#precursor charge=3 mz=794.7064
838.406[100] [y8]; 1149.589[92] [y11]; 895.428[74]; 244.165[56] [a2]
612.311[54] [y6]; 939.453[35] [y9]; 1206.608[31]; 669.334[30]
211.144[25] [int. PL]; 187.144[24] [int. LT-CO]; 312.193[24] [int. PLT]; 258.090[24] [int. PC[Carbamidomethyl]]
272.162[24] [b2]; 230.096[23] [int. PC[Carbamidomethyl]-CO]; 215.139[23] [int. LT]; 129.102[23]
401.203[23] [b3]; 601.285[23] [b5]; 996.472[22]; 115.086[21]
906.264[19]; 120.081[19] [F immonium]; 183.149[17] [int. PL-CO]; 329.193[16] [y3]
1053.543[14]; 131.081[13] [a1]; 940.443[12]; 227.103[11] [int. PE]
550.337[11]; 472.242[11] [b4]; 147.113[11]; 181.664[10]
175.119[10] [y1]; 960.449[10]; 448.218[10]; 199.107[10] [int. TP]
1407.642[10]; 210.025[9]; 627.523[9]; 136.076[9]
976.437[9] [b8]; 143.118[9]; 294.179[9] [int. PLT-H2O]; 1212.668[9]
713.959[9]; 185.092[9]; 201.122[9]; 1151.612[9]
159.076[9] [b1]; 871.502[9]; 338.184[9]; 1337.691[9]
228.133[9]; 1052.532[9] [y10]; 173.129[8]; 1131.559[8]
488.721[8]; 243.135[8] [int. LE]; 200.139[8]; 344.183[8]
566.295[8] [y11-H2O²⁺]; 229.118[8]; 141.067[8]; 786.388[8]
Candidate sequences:
1. [Carbamidomethyl]-TLEAEFNNPC[Carbamidomethyl]PLTPEPGEGPR: likely, 80%
2. TLE[Carbamidomethyl]AEFNNPC[Carbamidomethyl]PLTPEPGEGPR: long shot, 5%
The site of the modification is ambiguous.
Protein match: Shootin-1 (Shtn1, Q8K2Q9) | Position in protein: 525-545 | Taxon: Mus musculus

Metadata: The material is from Mus musculus. Digestion protease: trypsin. MS2 spectra: HCD, acquired on Orbitrap Eclipse.